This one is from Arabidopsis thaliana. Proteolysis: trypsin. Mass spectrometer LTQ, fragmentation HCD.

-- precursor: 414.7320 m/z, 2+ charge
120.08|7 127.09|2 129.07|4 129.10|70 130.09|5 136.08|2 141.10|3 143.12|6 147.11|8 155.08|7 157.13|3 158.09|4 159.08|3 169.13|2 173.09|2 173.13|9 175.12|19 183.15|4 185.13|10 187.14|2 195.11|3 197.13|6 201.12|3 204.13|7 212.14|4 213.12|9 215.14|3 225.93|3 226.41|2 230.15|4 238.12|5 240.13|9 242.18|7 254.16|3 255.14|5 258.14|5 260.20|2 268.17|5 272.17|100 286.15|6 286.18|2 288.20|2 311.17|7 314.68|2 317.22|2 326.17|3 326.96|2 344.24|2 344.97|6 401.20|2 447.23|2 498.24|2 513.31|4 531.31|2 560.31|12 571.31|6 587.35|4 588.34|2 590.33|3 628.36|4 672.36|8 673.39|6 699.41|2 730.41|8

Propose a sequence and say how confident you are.
[+57.0215]-VTALDPR, probability 90%

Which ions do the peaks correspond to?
[(272.17, "y2"), (129.10, "a1"), (175.12, "y1"), (185.13, "internal AL"), (240.13, "b2-H2O"), (672.36, "y6"), (155.08, "internal TA-H2O"), (311.17, "b3-H2O"), (258.14, "b2"), (255.14, "y2-NH3"), (268.17, "internal TAL-H2O"), (230.15, "a2"), (158.09, "y1-NH3"), (254.16, "y2-H2O"), (157.13, "internal AL-CO"), (326.17, "internal LDP"), (173.09, "internal TA"), (286.18, "internal TAL"), (401.20, "internal TALD")]

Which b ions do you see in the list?
b2.